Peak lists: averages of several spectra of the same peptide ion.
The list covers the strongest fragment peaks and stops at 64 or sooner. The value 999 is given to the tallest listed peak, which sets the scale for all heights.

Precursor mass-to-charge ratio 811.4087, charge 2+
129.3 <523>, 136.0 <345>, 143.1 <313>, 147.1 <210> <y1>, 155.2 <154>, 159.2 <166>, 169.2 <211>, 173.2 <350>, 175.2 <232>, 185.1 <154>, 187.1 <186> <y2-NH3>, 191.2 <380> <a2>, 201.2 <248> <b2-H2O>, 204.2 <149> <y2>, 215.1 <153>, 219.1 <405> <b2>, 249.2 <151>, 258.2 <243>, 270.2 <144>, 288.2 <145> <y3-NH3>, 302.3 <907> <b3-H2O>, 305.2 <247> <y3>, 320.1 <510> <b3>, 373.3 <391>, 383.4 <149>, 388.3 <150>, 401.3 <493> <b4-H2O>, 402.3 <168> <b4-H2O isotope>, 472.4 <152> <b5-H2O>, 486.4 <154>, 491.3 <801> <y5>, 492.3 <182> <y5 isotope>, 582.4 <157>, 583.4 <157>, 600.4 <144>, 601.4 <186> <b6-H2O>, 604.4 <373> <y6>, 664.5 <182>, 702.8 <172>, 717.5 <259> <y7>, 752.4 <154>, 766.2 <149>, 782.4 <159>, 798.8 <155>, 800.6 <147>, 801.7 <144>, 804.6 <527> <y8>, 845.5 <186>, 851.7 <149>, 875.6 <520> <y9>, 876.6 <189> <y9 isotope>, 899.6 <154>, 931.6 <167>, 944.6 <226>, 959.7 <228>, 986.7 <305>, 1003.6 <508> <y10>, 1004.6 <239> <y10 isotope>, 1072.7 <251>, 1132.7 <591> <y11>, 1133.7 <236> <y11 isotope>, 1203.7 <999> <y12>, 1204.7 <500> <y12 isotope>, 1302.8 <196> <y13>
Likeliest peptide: SMTVAEQASLLGETGK (0.99)
Molecular formula: C67H116N18O26S
Calculated monoisotopic mass: 1620.8029 Da

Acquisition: The sample material stems from Zea mays. Fragmentation technique: HCD. Low-resolution MS/MS; allow 0.5 m/z on fragment masses.